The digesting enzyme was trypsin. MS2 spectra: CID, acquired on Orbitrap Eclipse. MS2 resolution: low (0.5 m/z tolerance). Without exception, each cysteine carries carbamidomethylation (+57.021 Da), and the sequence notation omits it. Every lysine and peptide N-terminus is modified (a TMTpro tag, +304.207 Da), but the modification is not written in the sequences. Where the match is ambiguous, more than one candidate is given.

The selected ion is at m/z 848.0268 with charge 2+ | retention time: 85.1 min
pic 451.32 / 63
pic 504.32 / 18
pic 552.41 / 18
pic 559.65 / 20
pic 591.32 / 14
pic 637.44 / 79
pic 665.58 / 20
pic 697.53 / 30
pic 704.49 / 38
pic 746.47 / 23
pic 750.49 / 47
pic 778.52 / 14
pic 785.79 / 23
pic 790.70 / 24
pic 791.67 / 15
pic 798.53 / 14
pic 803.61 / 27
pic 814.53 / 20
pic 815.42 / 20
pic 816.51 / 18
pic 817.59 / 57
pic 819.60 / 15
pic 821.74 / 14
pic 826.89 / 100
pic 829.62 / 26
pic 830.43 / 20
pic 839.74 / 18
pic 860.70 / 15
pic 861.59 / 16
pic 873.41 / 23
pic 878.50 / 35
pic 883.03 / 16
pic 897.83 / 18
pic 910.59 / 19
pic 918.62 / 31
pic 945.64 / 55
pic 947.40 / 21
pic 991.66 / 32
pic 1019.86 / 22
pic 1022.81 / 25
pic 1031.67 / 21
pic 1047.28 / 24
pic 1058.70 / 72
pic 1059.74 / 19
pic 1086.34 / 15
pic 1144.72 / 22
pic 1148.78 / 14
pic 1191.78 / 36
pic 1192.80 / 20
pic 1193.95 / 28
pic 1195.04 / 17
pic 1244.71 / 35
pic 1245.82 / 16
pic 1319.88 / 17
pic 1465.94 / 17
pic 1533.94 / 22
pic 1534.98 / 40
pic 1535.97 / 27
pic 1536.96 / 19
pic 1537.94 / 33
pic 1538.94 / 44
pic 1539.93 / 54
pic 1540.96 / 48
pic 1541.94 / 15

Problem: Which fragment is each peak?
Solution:
y(1)	451.32
b(2)	504.32
b(3)	591.32
y(2)	637.44
b(4)	704.49
y(3)	750.49
b(5)	817.59
y(4)-NH3	861.59
y(4)	878.50
b(6)	945.64
y(5)	991.66
b(7)	1058.70
b(7) isotope	1059.74
y(7)	1191.78
y(7) isotope	1192.80
b(8)	1244.71
b(8) isotope	1245.82
y(8)	1319.88

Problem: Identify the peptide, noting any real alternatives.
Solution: AQSLLQLWK
ID confidence: confident, 99%